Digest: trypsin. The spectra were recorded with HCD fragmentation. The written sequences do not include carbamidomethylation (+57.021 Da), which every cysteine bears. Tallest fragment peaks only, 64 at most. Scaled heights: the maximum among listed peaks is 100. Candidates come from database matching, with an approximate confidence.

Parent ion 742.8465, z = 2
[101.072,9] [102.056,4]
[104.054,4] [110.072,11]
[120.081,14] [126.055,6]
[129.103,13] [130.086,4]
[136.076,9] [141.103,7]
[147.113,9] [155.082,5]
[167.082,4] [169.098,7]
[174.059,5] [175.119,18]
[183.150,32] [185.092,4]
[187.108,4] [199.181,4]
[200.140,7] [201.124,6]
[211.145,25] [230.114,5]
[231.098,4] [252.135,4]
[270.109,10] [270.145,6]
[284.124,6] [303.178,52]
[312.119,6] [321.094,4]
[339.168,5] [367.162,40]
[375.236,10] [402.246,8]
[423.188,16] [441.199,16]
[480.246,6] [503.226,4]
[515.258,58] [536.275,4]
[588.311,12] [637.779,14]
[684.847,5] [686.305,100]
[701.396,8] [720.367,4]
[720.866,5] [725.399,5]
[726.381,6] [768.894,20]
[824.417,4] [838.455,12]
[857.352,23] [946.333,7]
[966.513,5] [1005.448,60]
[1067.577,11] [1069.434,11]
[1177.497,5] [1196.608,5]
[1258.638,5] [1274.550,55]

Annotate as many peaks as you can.
175.119 = y1 | 303.178 = y2 | 515.258 = y4 | 1005.448 = y8 | 503.226 = y8++ | 1177.497 = y10 | 1274.550 = y11 | 637.779 = y11++ | 686.305 = y12++ | 211.145 = b2 | 480.246 = b5 | 183.150 = a2 | 155.082 = internal-PG | 252.135 = internal-PPG | 270.109 = internal-PGD | 367.162 = internal-PPGD | 101.072 = immonium Q | 104.054 = immonium M | 120.081 = immonium F

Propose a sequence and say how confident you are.
IPPGDPMFDPDQR, probability 0.99

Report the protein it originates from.
Dual oxidase 1 (DUOX1, Q9NRD9), residues 127 to 139.

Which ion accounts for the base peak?
That peak, m/z 686.305, is y12++: the last 12 residues (PPGDPMFDPDQR), charge 2+.

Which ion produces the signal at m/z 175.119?
Assignment for m/z 175.119: y1, i.e. the last residue (R), charge 1+.